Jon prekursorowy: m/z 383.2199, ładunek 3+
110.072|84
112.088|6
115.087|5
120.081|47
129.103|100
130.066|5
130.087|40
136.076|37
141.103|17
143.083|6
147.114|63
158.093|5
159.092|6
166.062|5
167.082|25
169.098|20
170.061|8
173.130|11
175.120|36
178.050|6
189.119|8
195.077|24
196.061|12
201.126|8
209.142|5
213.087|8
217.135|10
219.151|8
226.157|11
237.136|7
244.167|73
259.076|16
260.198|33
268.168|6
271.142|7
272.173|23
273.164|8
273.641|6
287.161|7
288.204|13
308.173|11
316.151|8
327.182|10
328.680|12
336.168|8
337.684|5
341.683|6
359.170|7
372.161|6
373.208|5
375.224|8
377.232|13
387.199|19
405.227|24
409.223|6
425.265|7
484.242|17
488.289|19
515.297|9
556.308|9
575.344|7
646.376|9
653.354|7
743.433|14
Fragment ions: Imm-H = 110.07 | y1-H2O = 129.10 | y1-NH3 = 130.09 | a2 = 141.10 | y1 = 147.11 | b2 = 169.10 | y2 = 260.20 | b3 = 268.17 | b6++ = 287.16 | internal AVH = 308.17 | internal TVD = 316.15 | b7-H2O++ = 328.68 | b7++ = 337.68 | y3 = 375.22 | a4 = 377.23 | b4 = 405.23 | internal PATVD = 484.24 | y5 = 575.34 | y6 = 646.38 | y7 = 743.43
Peptide: PAVHPATVDLK - 99%
Formula: C52H86N14O15; Mass error: -1.6 ppm; Share of listed intensity explained: 46%; Bond coverage: 9 of 10; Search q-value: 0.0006; Residues whose order the peaks leave open: P1-A2

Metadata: Proteolysis: trypsin. Which fragmentation method? HCD.